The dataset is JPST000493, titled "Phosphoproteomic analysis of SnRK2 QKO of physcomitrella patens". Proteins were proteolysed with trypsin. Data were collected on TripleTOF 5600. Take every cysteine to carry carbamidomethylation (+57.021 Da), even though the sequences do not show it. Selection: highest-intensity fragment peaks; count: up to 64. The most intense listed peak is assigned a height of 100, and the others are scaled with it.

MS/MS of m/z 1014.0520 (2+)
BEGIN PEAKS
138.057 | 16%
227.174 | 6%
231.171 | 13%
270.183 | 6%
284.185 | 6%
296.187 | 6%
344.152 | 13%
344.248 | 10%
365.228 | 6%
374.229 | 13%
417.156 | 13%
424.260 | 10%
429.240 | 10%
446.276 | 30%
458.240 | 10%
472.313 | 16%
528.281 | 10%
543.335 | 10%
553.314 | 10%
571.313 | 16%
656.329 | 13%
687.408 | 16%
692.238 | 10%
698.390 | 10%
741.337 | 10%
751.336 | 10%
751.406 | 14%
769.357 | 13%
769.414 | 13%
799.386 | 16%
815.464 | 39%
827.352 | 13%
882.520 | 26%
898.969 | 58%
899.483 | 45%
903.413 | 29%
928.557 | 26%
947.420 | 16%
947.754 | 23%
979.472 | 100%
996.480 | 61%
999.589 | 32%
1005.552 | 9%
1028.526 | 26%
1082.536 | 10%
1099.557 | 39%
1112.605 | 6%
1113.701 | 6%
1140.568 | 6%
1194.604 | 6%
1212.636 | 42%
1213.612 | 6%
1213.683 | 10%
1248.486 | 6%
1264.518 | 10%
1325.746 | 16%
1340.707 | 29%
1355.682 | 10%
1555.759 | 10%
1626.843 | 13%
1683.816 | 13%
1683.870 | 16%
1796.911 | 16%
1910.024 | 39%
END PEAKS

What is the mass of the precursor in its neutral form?
Multiplying (m/z − 1.00728) by 2 gives a neutral mass of 2026.089 Da.

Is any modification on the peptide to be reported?
No reportable modification.

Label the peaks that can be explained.
y2+ 231.171, y3+ 344.248, y5+ 472.313, y8+ 687.408, y9+ 815.464, y10+ 928.557, y11+ 999.589, b3+ 270.183, b6+ 571.313, b10+ 1028.526, b11+ 1099.557, b12+ 1212.636, b13+ 1340.707, b17+ 1626.843, b18+ 1683.870, b19+ 1796.911, b20+ 1910.024, b5-H2O+ 424.260, b11-NH3+ 1082.536, prec-NH3++ 1005.552

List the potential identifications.
GVITAEDTQLAIQSGAAGIIV [near certain, 99%]

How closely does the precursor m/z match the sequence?
Error in ppm: -2.6 (calculated m/z 1014.0546).